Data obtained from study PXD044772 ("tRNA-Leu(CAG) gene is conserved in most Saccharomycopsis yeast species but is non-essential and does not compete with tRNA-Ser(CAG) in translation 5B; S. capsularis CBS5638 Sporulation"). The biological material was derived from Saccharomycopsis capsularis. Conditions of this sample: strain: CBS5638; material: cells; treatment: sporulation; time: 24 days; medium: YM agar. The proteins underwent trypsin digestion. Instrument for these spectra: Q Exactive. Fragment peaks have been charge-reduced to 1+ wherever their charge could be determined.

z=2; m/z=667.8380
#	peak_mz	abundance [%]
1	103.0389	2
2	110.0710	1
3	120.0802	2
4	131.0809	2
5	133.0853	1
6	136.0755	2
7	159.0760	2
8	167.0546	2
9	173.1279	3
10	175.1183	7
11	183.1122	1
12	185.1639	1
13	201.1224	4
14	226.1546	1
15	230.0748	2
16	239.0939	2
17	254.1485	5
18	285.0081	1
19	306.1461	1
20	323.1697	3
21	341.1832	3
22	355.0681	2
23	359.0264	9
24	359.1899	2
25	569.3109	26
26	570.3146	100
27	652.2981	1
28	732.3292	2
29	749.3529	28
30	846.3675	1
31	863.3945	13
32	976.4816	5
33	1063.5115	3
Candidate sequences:
1) GTLSLNPFNTDR - 0.99
Chemical formula: C57H91N17O20
Monoisotopic mass: 1333.6626 Da
Explained intensity: 32%
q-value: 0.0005
Order not shown by the fragments: G1-T2, F8-D11
Interpreted peaks:
175.1183,y1
652.2981,y5
749.3529,y6
863.3945,y7
976.4816,y8
1063.5115,y9
159.0760,b2
359.1899,b4
732.3292,y6-NH3
846.3675,y7-NH3
254.1485,b3-H2O
341.1832,b4-H2O
131.0809,a2
120.0802,Imm-F